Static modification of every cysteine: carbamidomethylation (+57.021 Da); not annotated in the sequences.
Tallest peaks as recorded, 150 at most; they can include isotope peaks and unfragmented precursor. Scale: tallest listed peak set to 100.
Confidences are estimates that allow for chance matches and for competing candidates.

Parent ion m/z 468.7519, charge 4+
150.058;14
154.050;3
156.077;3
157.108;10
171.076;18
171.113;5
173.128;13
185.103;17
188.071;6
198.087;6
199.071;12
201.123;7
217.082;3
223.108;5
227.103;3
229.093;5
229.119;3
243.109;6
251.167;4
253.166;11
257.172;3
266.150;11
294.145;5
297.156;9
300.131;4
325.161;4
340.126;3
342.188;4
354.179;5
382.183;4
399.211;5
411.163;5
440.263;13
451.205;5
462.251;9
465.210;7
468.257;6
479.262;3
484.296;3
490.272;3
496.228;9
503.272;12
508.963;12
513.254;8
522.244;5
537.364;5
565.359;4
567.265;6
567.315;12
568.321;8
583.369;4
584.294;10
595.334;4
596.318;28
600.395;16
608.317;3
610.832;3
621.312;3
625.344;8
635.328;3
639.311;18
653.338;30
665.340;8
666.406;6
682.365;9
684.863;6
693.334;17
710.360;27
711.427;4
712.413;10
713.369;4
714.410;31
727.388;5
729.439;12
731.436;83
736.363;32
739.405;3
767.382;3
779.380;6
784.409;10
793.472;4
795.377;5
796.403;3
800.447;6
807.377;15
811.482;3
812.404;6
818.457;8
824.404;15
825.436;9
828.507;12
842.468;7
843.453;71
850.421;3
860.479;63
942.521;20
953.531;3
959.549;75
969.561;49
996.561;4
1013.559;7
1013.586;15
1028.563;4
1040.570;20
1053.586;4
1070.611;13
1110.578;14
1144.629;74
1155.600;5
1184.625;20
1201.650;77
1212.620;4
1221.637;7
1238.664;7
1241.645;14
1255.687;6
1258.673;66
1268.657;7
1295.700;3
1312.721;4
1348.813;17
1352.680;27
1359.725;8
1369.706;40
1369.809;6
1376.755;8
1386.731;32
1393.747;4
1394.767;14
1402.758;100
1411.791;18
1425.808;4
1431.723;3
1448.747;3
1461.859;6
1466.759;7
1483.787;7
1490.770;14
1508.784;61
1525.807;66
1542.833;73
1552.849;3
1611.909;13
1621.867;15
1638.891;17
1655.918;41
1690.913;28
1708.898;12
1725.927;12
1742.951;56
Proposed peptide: ESIRQGGNAVEIRRGVM
Certainty: almost certain
Modified residues: none | Monoisotopic mass: 1870.9796 Da | Backbone bonds with an ion: 12 of 16 | Source protein: Chaperonin homolog Hsp-60, mitochondrial (hsp-60, P50140) | Residues: 120-136 | Residues the ladder does not order: N8-A9, I12-R13, R14-V16
Ions assigned:
y6: 731.44
y11: 1201.65
y8: 959.55
y10: 1144.63
y14: 1542.83
y7-NH3: 843.45
y14-NH3: 1525.81
y12: 1258.67
y7: 860.48
y16: 1742.95
y15: 1655.92
y13-NH3: 1369.71
y13: 1386.73
y6-NH3: 714.41
b6-H2O: 653.34
b5-H2O: 596.32
b7-H2O: 710.36
y11-NH3: 1184.63
y8-NH3: 942.52
y15-NH3: 1638.89
b8-H2O: 824.40
y12-NH3: 1241.65
y1: 150.06
int(SI-CO): 173.13
b2-H2O: 199.07
y16-NH3: 1725.93
y4: 462.25
y7-H2O: 842.47
y9-NH3: 1013.56
int(SI): 201.12
int(QGG): 243.11
y13-H2O++: 684.86
int(GGN): 229.09
int(RQGG): 399.21
int(AV): 171.11
int(RQG): 342.19
int(GGNA): 300.13
b2: 217.08
int(VE): 229.12

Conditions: Species: Caenorhabditis elegans. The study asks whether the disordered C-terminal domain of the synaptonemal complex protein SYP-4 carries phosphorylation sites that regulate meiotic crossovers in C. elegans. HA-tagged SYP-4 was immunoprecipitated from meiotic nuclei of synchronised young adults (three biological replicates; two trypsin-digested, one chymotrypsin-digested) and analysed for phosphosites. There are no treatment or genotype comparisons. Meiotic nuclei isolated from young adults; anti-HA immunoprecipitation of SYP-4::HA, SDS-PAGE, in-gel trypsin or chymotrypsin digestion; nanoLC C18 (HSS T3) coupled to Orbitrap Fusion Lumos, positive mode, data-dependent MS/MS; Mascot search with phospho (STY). The sample: strain: syp-4::ha(ie29); gfp::cosa-1(meIs8); genotype: HA-tagged SYP-4, GFP-tagged COSA-1; material: meiotic nuclei from germline; time: young adult (48 hours after L1); medium: peptone-enriched nematode growth medium with E. coli OP50; treatment: bait: anti-HA antibody (SYP-4::HA); extract: anti-HA immunoprecipitation, in-gel digestion. Enzymatic digestion was performed using chymotrypsin.